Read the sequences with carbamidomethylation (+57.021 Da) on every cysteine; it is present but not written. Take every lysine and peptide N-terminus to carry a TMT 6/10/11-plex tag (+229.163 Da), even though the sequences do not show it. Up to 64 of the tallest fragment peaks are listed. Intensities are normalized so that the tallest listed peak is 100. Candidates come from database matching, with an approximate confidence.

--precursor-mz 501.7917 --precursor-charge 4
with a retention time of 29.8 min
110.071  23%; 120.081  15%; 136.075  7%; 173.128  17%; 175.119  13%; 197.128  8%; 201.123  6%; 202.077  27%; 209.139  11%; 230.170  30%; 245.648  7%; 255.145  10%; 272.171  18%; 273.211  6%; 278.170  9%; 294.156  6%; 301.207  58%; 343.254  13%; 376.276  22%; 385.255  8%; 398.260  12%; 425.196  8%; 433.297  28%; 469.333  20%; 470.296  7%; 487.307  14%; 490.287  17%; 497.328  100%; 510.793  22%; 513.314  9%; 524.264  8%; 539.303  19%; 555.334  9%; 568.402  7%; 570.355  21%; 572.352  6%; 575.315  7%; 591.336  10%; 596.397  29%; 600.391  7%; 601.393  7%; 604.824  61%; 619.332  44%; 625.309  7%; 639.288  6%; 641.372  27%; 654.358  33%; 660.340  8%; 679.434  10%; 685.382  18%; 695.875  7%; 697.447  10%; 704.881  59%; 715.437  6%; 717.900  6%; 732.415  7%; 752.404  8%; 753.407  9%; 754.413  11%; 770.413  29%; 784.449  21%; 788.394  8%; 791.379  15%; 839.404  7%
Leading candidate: APVVTTGVM[Oxidation]YHVGAK (85%)
Modifications: oxidation on M9 | Mass error: +4.8 ppm | Backbone bonds with an ion: 7 of 14 | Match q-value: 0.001 | Cleavage: one end was not made by the enzyme | Residues whose order the peaks leave open: T6-G7, V8-A14
Ions assigned: Imm-H 110.07, Imm-Y 136.08, internal VT-CO 173.13, internal PV 197.13, internal VT 201.12, whole tag 230.17, a1 273.21, internal HVG 294.16, b1 301.21, y1 376.28, b2 398.26, a3 469.33, y3-NH3 487.31, b3 497.33, a4 568.40, y8^2+ 575.32, b4 596.40, y10^2+ 654.36, b5-H2O 679.43, y11-H2O^2+ 695.88, b5 697.45, y11^2+ 704.88, y12^2+ 754.41, b13-H2O^2+ 770.41

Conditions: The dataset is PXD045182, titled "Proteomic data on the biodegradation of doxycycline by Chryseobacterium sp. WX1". This one is from Chryseobacterium sp. P567. Digestion of the proteins employed trypsin. Fragmentation by HCD; spectra measured on Orbitrap Exploris 480.